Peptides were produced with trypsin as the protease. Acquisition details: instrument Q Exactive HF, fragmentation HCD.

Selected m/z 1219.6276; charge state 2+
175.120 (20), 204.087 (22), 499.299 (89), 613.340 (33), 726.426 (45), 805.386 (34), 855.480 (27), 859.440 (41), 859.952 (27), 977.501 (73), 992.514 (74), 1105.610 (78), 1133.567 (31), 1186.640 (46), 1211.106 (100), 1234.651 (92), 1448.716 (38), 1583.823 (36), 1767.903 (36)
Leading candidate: TVVADNAGQGYKEIHEINPNLR
Reliability: probable
Other possibilities: -
PTMs: none; Theoretical neutral mass: 2437.2350 Da; Error: +2.3 ppm; Cleavages seen: 8 of 21; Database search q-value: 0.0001; Observed mass: 2437.241 Da
Peak assignments:
* 175.12 = y1
* 499.30 = y4
* 613.34 = y5
* 726.43 = y6
* 992.51 = y8
* 1105.61 = y9
* 1211.11 = precursor-NH3(2+)
* 1234.65 = y10
* 1767.90 = y15